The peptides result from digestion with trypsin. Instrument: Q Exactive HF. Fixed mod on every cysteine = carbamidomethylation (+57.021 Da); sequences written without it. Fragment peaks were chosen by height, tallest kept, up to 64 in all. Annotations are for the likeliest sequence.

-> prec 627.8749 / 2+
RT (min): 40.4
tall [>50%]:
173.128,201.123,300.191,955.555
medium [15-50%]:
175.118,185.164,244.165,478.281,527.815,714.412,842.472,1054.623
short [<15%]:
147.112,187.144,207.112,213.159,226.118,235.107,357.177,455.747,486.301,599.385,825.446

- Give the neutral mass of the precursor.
  The expression (m/z − 1.00728) × 2 evaluates to 1253.735 Da.

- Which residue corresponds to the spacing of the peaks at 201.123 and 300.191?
  The interval measures 99.068 and matches valine (V), residue mass 99.068.

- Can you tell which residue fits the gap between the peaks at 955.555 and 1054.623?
  For a gap of 99.068, the match is valine (V), with residue mass 99.068.

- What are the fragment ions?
  147.112 is y1 +K, 244.165 is y2 +P, 486.301 is y4 +NK, 599.385 is y5 +I, 714.412 is y6 +D, 842.472 is y7 +Q, 955.555 is y8 +L, 478.281 is y8(2+), 1054.623 is y9 +V, 527.815 is y9(2+), 201.123 is b2 +SI, 300.191 is b3 +V, 825.446 is y7-17, 173.128 is a2, 185.164 is internal IV-28, 213.159 is internal IV, 357.177 is internal LQD

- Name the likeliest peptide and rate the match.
  SIVLQDINKPK - 99%

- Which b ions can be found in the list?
  b2 and b3.